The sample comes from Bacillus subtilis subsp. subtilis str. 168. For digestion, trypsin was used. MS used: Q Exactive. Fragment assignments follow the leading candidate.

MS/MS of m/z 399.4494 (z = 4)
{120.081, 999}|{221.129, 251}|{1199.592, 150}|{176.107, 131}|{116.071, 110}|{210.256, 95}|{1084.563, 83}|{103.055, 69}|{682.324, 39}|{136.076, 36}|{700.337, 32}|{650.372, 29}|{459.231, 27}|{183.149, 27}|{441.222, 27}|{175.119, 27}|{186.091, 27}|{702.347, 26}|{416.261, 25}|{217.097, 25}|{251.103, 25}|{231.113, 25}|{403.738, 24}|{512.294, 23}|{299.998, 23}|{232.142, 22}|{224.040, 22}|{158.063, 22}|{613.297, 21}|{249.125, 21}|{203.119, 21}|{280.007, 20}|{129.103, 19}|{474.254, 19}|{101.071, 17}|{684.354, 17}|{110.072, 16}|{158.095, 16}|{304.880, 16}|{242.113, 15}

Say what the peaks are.
y1 +R = 175.119 | y2 +G = 232.142 | y4 +AI = 416.261 | y6 +PH = 650.372 | y7++ +R = 403.738 | y9 +YD = 1084.563 | y10 +D = 1199.592 | b2 +FT = 249.125 | b11++ = 682.324 | y1-NH3 = 158.095 | b2-H2O = 231.113 | a2 = 221.129 | H immonium = 110.072 | F immonium = 120.081 | Y immonium = 136.076

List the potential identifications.
FTFDYDRPHAIGR
Confidence in the match: 99%

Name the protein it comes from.
Probable glycine dehydrogenase (decarboxylating) subunit 2 (gcvPB, P54377), residues 311 to 323.